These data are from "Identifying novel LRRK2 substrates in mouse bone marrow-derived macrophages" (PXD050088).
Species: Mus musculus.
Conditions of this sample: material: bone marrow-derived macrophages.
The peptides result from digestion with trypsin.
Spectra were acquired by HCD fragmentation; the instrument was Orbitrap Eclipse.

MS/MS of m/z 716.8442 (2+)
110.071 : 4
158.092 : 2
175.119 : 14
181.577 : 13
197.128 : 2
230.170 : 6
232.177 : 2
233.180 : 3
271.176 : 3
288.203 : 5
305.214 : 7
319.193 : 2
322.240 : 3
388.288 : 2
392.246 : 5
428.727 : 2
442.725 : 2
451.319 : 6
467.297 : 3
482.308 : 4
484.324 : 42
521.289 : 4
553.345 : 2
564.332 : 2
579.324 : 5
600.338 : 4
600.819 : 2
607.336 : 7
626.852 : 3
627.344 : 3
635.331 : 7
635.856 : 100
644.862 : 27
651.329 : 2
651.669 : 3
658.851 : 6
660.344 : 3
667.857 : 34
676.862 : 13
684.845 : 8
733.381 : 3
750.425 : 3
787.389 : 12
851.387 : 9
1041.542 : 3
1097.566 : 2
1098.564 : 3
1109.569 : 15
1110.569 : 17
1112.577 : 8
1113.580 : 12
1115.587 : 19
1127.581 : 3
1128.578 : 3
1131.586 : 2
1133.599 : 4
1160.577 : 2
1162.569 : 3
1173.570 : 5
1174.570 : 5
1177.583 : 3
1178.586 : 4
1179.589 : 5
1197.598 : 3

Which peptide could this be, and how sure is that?
* [+304.2071]-SENM[+15.9949]S[+79.9663]PVLR: near certain

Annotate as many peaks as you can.
  484.324 y4
  667.857 prec-H3PO4++
  175.119 y1
  851.387 b5-H3PO4
  684.845 prec-CH4SO++
  305.214 cleaved tag
  635.331 b3
  607.336 a3
  392.246 b1
  288.203 y2
  521.289 b2
  271.176 y2-NH3
  467.297 y4-NH3
  158.092 y1-NH3
  553.345 y5-H3PO4

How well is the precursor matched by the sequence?
-1.1 ppm, based on a calculated m/z of 716.8450.